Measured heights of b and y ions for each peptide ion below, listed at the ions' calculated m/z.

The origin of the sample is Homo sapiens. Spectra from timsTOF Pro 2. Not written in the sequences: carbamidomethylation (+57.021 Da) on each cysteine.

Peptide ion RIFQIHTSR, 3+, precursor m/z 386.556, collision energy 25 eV
[262.1510, 325] = y2
[363.1987, 1000] = y3
[417.2609, 493] = b3
[500.2576, 442] = y4
[545.3195, 442] = b4
[658.4035, 143] = b5

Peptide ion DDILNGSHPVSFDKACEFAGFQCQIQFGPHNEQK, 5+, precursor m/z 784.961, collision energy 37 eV
[231.0612, 602] = b2
[275.1714, 278] = y2
[328.1616, 435] = y5(2+)
[344.1452, 213] = b3
[405.1987, 778] = y7(2+)
[457.2293, 102] = b4
[478.7329, 185] = y8(2+)
[518.2569, 1000] = y4
[568.2725, 213] = b11(2+)
[599.3042, 287] = y10(2+)
[641.8068, 454] = b12(2+)
[655.3158, 296] = y5
[699.3203, 204] = b13(2+)
[715.3257, 102] = b7
[743.3488, 463] = y12(2+)
[752.3686, 444] = y6
[798.8863, 102] = b15(2+)
[807.3781, 111] = y13(2+)
[809.3900, 269] = y7
[852.3846, 639] = b8
[909.4230, 93] = y15(2+)
[943.4229, 324] = b17(2+)
[956.4584, 583] = y8
[1082.9971, 185] = y18(2+)
[1084.5171, 259] = y9
[1135.5378, 102] = b11
[1197.6011, 194] = y10
[1325.6597, 222] = y11
[1535.2028, 213] = y26(2+)
[1613.7489, 287] = y13

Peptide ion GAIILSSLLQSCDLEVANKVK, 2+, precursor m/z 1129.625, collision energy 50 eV
[355.2340, 1000] = b4
[488.3191, 113] = y4
[555.3501, 124] = b6
[559.3562, 649] = y5
[642.3821, 289] = b7
[658.4246, 495] = y6
[787.4672, 464] = y7
[868.5502, 103] = b9
[900.5513, 330] = y8
[1083.6409, 258] = b11
[1262.6409, 206] = y11
[1358.6985, 330] = b13
[1390.6995, 629] = y12

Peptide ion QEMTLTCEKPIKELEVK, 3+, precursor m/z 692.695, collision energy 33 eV
[246.1812, 744] = y2
[258.1085, 364] = b2
[375.2238, 302] = y3
[389.1489, 225] = b3
[478.2948, 488] = y8(2+)
[488.3079, 194] = y4
[490.1966, 186] = b4
[542.3422, 698] = y9(2+)
[606.8635, 403] = y10(2+)
[617.3505, 326] = y5
[686.8788, 542] = y11(2+)
[737.4027, 1000] = y12(2+)
[745.4454, 380] = y6
[793.9448, 644] = y13(2+)
[844.4686, 426] = y14(2+)
[858.5295, 85] = y7
[909.9888, 481] = y15(2+)
[955.5823, 582] = y8
[974.5101, 364] = y16(2+)
[1083.6772, 85] = y9
[1212.7198, 109] = y10
[1372.7505, 527] = y11

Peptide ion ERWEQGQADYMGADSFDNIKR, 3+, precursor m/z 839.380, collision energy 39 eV
[393.6801, 472] = b6(2+)
[416.2980, 549] = y3
[440.2378, 561] = y7(2+)
[457.7094, 670] = b7(2+)
[472.2303, 450] = b3
[493.2279, 780] = b8(2+)
[497.7513, 483] = y8(2+)
[530.3409, 319] = y4
[533.2698, 692] = y9(2+)
[550.7414, 385] = b9(2+)
[561.7805, 813] = y10(2+)
[601.2729, 110] = b4
[627.3008, 758] = y11(2+)
[632.2731, 264] = b10(2+)
[645.3679, 769] = y5
[708.8325, 461] = y12(2+)
[729.3315, 352] = b5
[786.3529, 242] = b6
[792.4363, 121] = y6
[865.8938, 571] = y15(2+)
[879.4683, 483] = y7
[914.4115, 648] = b7
[958.4338, 110] = y17(2+)
[985.4486, 253] = b8
[994.4952, 121] = y8
[1065.5323, 165] = y9
[1100.4756, 1000] = b9
[1107.4633, 110] = b19(2+)
[1122.5538, 549] = y10
[1253.5942, 121] = y11
[1263.5389, 121] = b10
[1394.5793, 549] = b11
[1416.6576, 539] = y12
[1451.6008, 231] = b12
[1531.6846, 330] = y13
[1637.6649, 231] = b14

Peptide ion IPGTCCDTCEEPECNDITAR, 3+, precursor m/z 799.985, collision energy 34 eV
[345.1825, 584] = y6(2+)
[347.2037, 264] = y3
[460.2878, 142] = y4
[529.2439, 421] = b5
[538.2455, 1000] = y9(2+)
[575.3148, 61] = y5
[689.2745, 51] = b6
[689.3577, 188] = y6
[804.3015, 122] = b7
[849.3883, 335] = y7
[905.3492, 76] = b8
[978.4309, 427] = y8
[1065.3798, 61] = b9
[1075.4836, 767] = y9
[1194.4224, 117] = b10
[1204.5262, 259] = y10
[1323.4650, 310] = b11
[1493.5995, 51] = y12

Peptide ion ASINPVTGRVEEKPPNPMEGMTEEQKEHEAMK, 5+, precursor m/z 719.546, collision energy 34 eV
[349.1904, 391] = y3
[436.7184, 725] = y7(2+)
[478.2330, 623] = y4
[483.2562, 304] = b5
[500.7477, 812] = y8(2+)
[565.2690, 928] = y9(2+)
[615.2919, 333] = y5
[629.7902, 580] = y10(2+)
[680.3141, 753] = y11(2+)
[744.3345, 971] = y6
[774.3451, 652] = y13(2+)
[838.8663, 753] = y14(2+)
[872.4294, 319] = y7
[896.4948, 159] = b9
[904.3866, 333] = y15(2+)
[952.9130, 768] = y16(2+)
[1000.4880, 333] = y8
[1058.4608, 348] = y18(2+)
[1106.9872, 1000] = y19(2+)
[1129.5306, 768] = y9
[1171.0347, 319] = y20(2+)
[1235.5560, 145] = y21(2+)
[1297.6149, 725] = b24(2+)
[1547.6829, 594] = y13

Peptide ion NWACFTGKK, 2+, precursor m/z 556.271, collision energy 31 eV
[275.2078, 568] = y2
[301.1295, 322] = b2
[332.2292, 329] = y3
[372.1666, 390] = b3
[433.2769, 418] = y4
[532.1973, 75] = b4
[580.3453, 349] = y5
[740.3760, 514] = y6
[811.4131, 1000] = y7
[965.4298, 267] = b8
[997.4924, 274] = y8

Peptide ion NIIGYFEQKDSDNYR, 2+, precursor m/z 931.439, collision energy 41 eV
[338.1823, 343] = y2
[452.2252, 552] = y3
[567.2521, 358] = y4
[708.3715, 582] = b6
[897.4061, 1000] = y7
[1025.4647, 328] = y8
[1093.5676, 478] = b9
[1154.5072, 463] = y9
[1410.6536, 746] = b12
[1464.6390, 507] = y11
[1521.6605, 194] = y12
[1634.7445, 299] = y13

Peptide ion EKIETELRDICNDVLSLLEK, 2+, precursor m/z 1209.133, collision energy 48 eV
[589.3555, 921] = y5
[702.4396, 1000] = y6
[801.5081, 216] = y7
[1114.5739, 451] = b9
[1387.6886, 196] = b11